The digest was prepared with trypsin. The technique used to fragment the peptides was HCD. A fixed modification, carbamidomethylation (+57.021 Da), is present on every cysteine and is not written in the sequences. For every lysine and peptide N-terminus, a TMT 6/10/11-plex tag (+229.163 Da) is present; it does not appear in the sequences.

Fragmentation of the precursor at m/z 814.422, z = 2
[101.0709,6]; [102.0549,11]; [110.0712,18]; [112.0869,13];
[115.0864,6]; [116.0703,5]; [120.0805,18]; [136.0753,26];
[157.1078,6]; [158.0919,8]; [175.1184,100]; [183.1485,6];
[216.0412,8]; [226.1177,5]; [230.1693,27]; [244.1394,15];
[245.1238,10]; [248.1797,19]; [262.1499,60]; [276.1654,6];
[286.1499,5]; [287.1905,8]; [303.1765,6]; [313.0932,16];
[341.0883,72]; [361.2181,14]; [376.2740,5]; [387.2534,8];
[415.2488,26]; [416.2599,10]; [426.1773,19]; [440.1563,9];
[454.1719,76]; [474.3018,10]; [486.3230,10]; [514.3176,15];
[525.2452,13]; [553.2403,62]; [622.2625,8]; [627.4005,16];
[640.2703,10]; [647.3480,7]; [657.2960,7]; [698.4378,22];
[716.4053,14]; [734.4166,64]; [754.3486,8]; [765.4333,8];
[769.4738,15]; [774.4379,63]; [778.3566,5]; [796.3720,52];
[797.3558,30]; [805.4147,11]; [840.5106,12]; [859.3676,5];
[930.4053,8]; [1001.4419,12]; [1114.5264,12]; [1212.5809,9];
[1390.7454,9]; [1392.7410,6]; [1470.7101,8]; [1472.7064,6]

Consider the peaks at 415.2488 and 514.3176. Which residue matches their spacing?
A residue mass of 99.0684, that of valine (V), matches the observed gap of 99.0688.

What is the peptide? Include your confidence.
{"GQVLAAAY[Phospho]ELQR": 0.99}

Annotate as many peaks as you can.
y1 = 175.1184 | intact tag = 230.1693 | b2 = 415.2488 | immonium Y = 136.0753 | b5 = 698.4378 | b4 = 627.4005 | b6 = 769.4738 | b3 = 514.3176 | immonium R-NH3 = 112.0869 | b7 = 840.5106 | y9 = 1114.5264 | y8 = 1001.4419 | immonium E = 102.0549 | precursor-H2O++ = 805.4147 | a3 = 486.3230 | y3 = 416.2599 | b9 = 1212.5809 | immonium Y(ph) = 216.0412 | y7 = 930.4053 | precursor-H3PO4++ = 765.4333 | y1-NH3 = 158.0919 | a2 = 387.2534 | b1 = 287.1905 | y2 = 303.1765 | immonium Q = 101.0709 | y1-H2O = 157.1078 | y6 = 859.3676 | y2-NH3 = 286.1499

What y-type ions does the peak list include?
y1, y2, y3, y6, y7, y8 and y9.

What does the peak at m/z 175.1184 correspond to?
The peak at m/z 175.1184 belongs to y1, i.e. the last residue (R), charge 1+.

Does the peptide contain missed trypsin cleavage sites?
No, none.

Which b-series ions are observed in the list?
b1, b2, b3, b4, b5, b6, b7 and b9.